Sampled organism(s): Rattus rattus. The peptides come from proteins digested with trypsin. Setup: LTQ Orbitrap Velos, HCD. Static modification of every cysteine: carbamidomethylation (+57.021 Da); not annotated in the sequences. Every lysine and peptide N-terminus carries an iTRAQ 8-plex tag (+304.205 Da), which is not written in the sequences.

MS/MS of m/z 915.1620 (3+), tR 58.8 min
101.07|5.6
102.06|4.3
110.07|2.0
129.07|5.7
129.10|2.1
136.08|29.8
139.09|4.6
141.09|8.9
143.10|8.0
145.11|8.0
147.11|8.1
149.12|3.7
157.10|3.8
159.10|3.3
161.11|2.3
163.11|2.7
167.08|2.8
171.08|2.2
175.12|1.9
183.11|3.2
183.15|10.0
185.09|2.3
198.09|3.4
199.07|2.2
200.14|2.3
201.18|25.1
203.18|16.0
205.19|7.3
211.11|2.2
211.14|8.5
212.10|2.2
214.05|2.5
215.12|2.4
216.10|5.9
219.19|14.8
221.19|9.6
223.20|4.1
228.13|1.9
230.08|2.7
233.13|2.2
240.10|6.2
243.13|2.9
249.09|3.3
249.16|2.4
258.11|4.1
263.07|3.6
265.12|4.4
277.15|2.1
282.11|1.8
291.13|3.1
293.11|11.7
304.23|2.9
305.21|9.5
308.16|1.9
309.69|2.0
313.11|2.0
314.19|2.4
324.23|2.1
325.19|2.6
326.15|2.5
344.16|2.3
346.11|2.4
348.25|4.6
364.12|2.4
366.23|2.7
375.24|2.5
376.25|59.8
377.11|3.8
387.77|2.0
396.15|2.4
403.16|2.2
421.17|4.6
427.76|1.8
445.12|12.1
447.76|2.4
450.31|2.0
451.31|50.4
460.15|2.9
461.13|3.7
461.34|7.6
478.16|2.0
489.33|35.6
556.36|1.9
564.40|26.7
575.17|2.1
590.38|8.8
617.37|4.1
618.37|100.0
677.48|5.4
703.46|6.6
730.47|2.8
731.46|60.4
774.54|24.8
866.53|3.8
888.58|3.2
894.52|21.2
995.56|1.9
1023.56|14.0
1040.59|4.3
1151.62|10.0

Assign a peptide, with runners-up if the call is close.
AIEIYEQVGANTM[+15.9949]DNPLLK - 99%

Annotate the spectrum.
618.37 [b3], 731.46 [b4], 376.25 [b1], 451.31 [y1], 489.33 [b2], 136.08 [immonium Y], 564.40 [y2], 774.54 [y4], 894.52 [b5], 1023.56 [b6], 293.11 [int. YE], 183.15 [int. PL-CO], 1151.62 [b7], 305.21 [whole tag], 590.38 [a3], 211.14 [int. PL], 461.34 [a2], 703.46 [a4], 240.10 [int. EQ-H2O], 216.10 [int. NT], 129.07 [int. GA], 101.07 [immonium Q], 677.48 [y3], 348.25 [a1], 421.17 [int. YEQ], 265.12 [int. YE-CO], 102.06 [immonium E], 258.11 [int. EQ], 866.53 [a5], 377.11 [int. M[+15.9949]DN], 157.10 [int. VG], 263.07 [int. M[+15.9949]D], 198.09 [int. NT-H2O], 249.09 [int. TM[+15.9949]], 888.58 [y5], 243.13 [int. IE], 230.08 [int. DN], 325.19 [int. NPL], 346.11 [int. TM[+15.9949]D-H2O], 364.12 [int. TM[+15.9949]D], 249.16 [int. IY-CO], 344.16 [int. GANT], 200.14 [int. QV-CO], 212.10 [int. NP], 403.16 [int. YEQ-H2O], 277.15 [int. IY], 324.23 [int. PLL], 129.10 [int. VG-CO], 387.77 [y4(2+)], 478.16 [int. NTM[+15.9949]D], 995.56 [a6], 228.13 [int. QV]

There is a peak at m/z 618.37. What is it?
m/z 618.37: b3, the first 3 residues (AIE), charge 1+.